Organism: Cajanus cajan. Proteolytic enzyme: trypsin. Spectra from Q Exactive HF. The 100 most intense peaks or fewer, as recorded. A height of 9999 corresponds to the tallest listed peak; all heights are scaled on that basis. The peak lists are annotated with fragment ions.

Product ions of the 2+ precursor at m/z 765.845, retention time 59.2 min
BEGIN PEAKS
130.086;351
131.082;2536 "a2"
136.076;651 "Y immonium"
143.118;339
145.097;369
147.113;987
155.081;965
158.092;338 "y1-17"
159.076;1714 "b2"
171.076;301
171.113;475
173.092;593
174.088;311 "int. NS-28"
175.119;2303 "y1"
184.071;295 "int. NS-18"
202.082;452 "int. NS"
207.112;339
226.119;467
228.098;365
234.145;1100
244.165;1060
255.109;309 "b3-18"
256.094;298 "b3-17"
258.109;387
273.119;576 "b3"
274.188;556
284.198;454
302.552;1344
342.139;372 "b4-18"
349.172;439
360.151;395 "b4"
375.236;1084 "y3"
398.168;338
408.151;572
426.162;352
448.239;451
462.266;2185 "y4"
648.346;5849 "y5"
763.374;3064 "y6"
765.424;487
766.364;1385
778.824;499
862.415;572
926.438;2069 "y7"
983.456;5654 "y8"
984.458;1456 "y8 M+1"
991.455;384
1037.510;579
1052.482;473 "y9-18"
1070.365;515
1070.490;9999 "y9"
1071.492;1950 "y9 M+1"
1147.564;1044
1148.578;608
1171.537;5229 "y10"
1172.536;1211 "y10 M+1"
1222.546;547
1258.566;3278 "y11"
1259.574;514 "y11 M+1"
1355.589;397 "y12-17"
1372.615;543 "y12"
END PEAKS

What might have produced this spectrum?
SANSTSGYDWSSIR
Posterior probability: 0.99
Probably mixed in: ATADQQGKVEEFEEDAVVDSK (3+, m/z 765.69): 147.113 y1, 173.092 b2, 234.145 y2, 349.172 y3, 448.239 y4, 862.415 y8, 991.455 y9